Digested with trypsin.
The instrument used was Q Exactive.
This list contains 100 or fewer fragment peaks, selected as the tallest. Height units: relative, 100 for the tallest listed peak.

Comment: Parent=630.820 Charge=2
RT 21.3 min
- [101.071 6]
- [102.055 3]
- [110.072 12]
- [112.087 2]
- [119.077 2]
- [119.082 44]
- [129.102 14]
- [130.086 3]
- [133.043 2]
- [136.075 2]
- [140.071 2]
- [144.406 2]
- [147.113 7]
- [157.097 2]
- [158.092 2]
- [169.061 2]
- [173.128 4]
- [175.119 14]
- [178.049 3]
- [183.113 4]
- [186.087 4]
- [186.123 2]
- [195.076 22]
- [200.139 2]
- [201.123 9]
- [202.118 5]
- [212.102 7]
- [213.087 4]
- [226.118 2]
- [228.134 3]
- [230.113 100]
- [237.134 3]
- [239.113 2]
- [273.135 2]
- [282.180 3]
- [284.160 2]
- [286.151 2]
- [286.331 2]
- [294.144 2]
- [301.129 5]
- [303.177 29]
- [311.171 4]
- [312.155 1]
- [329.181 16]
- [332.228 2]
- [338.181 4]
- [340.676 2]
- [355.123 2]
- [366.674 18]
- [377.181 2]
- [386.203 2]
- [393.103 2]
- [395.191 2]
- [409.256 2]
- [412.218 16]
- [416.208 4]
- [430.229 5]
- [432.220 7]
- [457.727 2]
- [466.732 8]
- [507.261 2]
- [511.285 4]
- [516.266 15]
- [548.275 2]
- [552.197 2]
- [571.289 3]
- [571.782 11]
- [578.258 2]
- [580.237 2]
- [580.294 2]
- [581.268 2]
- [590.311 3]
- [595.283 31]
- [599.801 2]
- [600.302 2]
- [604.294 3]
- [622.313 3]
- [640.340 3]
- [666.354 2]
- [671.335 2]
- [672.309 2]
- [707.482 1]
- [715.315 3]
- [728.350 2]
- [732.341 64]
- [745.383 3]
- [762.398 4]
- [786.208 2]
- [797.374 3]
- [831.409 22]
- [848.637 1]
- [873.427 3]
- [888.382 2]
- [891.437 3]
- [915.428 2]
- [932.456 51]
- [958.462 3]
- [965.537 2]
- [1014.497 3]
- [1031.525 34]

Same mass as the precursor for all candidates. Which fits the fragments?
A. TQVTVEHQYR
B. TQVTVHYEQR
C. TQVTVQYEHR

The answer is B.

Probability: 99%
Fragment ions:
  175.119 y1
  303.177 y2
  432.220 y3
  595.283 y4
  732.341 y5
  366.674 y5++
  831.409 y6
  416.208 y6++
  932.456 y7
  466.732 y7++
  1031.525 y8
  516.266 y8++
  580.294 y9++
  230.113 b2
  329.181 b3
  430.229 b4
  666.354 b6
  958.462 b8
  158.092 y1-NH3
  286.151 y2-NH3
  578.258 y4-NH3
  715.315 y5-NH3
  915.428 y7-NH3
  457.727 y7-H2O++
  1014.497 y8-NH3
  507.261 y8-H2O++
  571.289 y9-H2O++
  571.782 y9-NH3++
  212.102 b2-H2O
  213.087 b2-NH3
  311.171 b3-H2O
  312.155 b3-NH3
  412.218 b4-H2O
  511.285 b5-H2O
  202.118 a2
  173.128 VT-CO internal
  183.113 VT-H2O internal
  200.139 QV-CO internal
  201.123 VT internal
  228.134 QV internal
  237.134 VH internal
  273.135 HY-CO internal
  301.129 HY internal
  338.181 TVH internal
  101.071 Q immonium
  102.055 E immonium
  110.072 H immonium
  112.087 R-NH3 immonium
  136.075 Y immonium
Probably co-isolated: KVEQDAGC[Carbamidomethyl]LETAEEGKK, 3+, precursor 631.30. Ions: y1 147.113, y3 332.228, y5 590.311, b5 600.302, b6 671.335, y7 762.398, b8 888.382, y8 891.437